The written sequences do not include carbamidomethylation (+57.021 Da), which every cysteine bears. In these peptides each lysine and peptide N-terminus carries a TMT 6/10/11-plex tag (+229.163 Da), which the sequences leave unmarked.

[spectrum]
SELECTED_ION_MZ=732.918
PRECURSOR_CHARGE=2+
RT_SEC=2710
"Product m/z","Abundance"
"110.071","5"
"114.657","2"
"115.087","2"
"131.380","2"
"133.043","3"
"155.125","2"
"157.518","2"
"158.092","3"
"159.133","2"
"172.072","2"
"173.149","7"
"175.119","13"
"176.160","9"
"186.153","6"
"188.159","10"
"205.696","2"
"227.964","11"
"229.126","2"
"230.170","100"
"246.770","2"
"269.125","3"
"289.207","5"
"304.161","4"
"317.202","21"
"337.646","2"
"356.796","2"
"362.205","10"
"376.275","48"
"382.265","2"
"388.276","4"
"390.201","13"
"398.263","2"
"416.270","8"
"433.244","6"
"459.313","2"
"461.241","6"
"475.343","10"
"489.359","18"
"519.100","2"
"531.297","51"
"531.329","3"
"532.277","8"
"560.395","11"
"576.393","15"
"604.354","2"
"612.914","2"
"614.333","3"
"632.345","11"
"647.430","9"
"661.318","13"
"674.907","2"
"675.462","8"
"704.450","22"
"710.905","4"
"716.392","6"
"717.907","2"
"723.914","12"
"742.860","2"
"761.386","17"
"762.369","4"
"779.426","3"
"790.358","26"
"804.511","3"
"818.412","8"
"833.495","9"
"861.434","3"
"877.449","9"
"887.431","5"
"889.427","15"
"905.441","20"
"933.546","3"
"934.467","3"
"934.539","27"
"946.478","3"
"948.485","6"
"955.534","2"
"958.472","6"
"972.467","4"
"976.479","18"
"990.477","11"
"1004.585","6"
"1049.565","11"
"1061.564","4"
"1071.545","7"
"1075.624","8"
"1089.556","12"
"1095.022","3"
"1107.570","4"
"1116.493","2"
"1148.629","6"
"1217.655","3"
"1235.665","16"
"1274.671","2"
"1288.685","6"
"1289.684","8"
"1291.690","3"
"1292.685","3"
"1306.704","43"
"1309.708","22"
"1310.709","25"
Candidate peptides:
#1 SVDTEGSALK [almost certain, 99%]
PTMs: only the fixed ones
Monoisotopic mass: 1463.8237 Da
Matched intensity: 52%
Taxon: Drosophila melanogaster
Neutral mass: 1463.821 Da
Order not fixed by the main ion series: none
Annotated peaks: 230.170 -> intact tag, 531.297 -> b3, 376.275 -> y1, 934.539 -> y7, 704.450 -> y5, 317.202 -> b1, 905.441 -> b7, 489.359 -> y2, 976.479 -> b8, 761.386 -> b5, 1089.556 -> b9, 723.914 -> precursor-H2O++, 1049.565 -> y8, 560.395 -> y3, 632.345 -> b4, 647.430 -> y4, 833.495 -> y6, 877.449 -> a7, 818.412 -> b6, 416.270 -> b2, 1071.545 -> b9-H2O, 958.472 -> b8-H2O, 948.485 -> a8, 1148.629 -> y9, 887.431 -> b7-H2O, 289.207 -> a1, 1061.564 -> a9, 388.276 -> a2, 614.333 -> b4-H2O, 398.263 -> b2-H2O, 604.354 -> a4

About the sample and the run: This sample is of Drosophila melanogaster origin. Sample conditions: material: embryos; time: 18-24 h after egg laying; extract: anti-HA immunoprecipitation; mixed conditions: BRWD3-HA IP and Oregon-R control IP, 3 replicates each. Digestion of the proteins employed trypsin. Peptides were fragmented with HCD and the spectra were recorded on Orbitrap Fusion.